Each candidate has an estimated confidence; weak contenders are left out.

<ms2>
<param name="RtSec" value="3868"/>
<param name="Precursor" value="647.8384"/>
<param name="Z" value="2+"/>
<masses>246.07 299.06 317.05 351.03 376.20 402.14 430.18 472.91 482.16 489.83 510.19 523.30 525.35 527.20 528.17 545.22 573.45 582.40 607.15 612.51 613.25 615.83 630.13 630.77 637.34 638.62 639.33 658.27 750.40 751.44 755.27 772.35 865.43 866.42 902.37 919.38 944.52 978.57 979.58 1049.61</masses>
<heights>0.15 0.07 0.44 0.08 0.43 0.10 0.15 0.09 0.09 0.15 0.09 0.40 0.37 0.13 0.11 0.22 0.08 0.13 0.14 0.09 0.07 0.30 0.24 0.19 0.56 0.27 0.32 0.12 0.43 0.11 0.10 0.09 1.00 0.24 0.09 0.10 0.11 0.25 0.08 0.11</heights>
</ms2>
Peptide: MNALDLNM(+15.99)K(+229.16) - 99%
Modified residues: oxidation on M8 and a TMT 6/10/11-plex tag on K9; Formula: C51[13C]4H96N13[15N]O17S2; Monoisotopic mass: 1293.6624 Da; Backbone bonds with an ion: 8 of 8; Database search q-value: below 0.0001; Measured neutral mass: 1293.662 Da; Order taken from the database: none
Fragment matches: 246.07 [b2] | 299.06 [b3-18] | 317.05 [b3] | 376.20 [y1] | 430.18 [b4] | 489.83 [y6^2+] | 523.30 [y2] | 525.35 [y7^2+] | 527.20 [b5-18] | 545.22 [b5] | 573.45 [y8-18^2+] | 582.40 [y8^2+] | 637.34 [y3] | 638.62 [precursor-18^2+] | 658.27 [b6] | 750.40 [y4] | 751.44 [y4 isotope] | 755.27 [b7-17] | 772.35 [b7] | 865.43 [y5] | 866.42 [y5 isotope] | 902.37 [b8-17] | 919.38 [b8] | 978.57 [y6] | 979.58 [y6 isotope] | 1049.61 [y7]

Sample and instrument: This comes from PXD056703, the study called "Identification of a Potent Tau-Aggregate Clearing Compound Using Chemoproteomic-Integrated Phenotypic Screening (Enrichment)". Organism of origin: Homo sapiens. Recorded for this sample: strain: SH-SY5Y; material: cell lysate; extract: streptavidin enrichment of probe-labelled proteins. Enzyme used for proteolysis: trypsin. Mass spectrometer: Orbitrap Fusion Lumos. Fragmentation method: CID. Fragment masses are of low resolution, good to about 0.5 m/z.